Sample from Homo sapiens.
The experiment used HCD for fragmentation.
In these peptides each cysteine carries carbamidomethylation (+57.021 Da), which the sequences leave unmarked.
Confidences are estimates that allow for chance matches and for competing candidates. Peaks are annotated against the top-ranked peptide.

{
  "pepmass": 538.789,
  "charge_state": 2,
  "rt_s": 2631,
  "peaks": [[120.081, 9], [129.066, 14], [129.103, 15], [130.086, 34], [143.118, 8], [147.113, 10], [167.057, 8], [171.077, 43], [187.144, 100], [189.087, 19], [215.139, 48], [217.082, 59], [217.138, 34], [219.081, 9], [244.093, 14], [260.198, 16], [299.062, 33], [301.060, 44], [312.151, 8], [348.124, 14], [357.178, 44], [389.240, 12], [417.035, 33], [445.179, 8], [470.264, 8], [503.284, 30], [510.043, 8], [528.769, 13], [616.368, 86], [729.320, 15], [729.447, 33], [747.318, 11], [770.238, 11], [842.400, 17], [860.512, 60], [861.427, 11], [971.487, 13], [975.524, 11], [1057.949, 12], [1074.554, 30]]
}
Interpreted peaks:
mz,ion
147.113,y1 +K
260.198,y2 +I
389.240,y3 +E
503.284,y4 +N
616.368,y5 +L
729.447,y6 +I
975.524,y8 +DM
217.082,b2 +TD
348.124,b3 +M
129.103,y1-H2O
130.086,y1-NH3
189.087,a2
357.178,internal LNE
470.264,internal ILNE
Peptide matches:
#1 TDMILNEIK (confidence 99%)
Modifications: none
Calculated mass: 1075.5583 Da
Bond coverage: 8 of 8
Protein match: Cobalamin binding intrinsic factor (CBLIF, P27352)
Residues: 250-258
Taxon: Homo sapiens
Neutral mass: 1075.563 Da